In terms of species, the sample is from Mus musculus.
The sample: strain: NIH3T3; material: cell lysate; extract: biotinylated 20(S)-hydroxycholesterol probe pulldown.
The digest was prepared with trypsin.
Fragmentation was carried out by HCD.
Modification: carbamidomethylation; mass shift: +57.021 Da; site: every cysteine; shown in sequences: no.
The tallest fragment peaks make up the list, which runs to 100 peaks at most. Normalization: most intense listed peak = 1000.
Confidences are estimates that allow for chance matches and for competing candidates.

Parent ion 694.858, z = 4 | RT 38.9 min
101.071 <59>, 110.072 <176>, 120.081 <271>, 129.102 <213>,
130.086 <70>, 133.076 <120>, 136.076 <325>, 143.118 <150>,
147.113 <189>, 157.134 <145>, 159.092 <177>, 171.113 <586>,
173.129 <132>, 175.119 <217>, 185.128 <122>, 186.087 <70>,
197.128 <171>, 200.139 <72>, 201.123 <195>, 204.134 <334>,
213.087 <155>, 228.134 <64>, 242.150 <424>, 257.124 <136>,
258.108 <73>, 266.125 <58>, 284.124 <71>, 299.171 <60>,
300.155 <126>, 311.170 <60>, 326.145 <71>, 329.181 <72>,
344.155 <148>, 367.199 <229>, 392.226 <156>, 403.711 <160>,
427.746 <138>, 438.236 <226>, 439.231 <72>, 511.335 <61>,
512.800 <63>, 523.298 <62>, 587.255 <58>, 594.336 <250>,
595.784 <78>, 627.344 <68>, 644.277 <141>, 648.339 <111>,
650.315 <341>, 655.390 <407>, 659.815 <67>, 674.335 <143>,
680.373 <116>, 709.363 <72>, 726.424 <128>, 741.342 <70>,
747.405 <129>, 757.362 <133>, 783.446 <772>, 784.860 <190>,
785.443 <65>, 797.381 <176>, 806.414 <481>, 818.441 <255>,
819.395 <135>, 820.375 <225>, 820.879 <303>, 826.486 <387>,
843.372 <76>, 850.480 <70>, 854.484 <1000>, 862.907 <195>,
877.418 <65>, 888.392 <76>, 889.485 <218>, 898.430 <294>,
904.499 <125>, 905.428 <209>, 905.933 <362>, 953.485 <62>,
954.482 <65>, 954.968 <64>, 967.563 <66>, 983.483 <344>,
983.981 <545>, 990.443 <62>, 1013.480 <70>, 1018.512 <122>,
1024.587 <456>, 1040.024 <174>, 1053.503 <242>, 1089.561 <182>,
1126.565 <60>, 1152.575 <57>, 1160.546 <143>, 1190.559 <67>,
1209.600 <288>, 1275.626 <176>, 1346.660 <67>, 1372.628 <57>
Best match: RLGALSGAGALGLASYGAHGAQFPDAYGK
Confidence: 0.99
Share of listed intensity explained: 50% | Backbone bonds with an ion: 19 of 28 | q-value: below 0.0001 | From protein: Transmembrane protein 256 (Tmem256, Q5F285) | Position in protein: 10-38 | Organism: Mus musculus | Precursor neutral mass: 2775.403 Da
Assigned peaks: 101.071 [Q immonium], 110.072 [H immonium], 120.081 [F immonium], 129.102 [y1-H2O], 130.086 [y1-NH3], 136.076 [Y immonium], 147.113 [y1], 186.087 [internal GAG], 204.134 [y2], 242.150 [internal LGA], 257.124 [internal GAQ], 266.125 [internal GAH], 284.124 [internal PDA], 299.171 [internal GALG], 329.181 [internal GALS], 367.199 [y3], 392.226 [b9²⁺], 427.746 [b10²⁺], 438.236 [y4], 511.335 [b5], 512.800 [b12²⁺], 595.784 [y11²⁺], 650.315 [y6], 655.390 [b7], 659.815 [y13²⁺], 726.424 [b8], 741.342 [y14²⁺], 783.446 [b9], 784.860 [y15²⁺], 797.381 [y7], 820.375 [y16²⁺], 820.879 [y16²⁺ isotope], 826.486 [a10], 854.484 [b10], 905.428 [y18²⁺], 905.933 [y18²⁺ isotope], 967.563 [b11], 1024.587 [b12], 1053.503 [y10], 1190.559 [y11]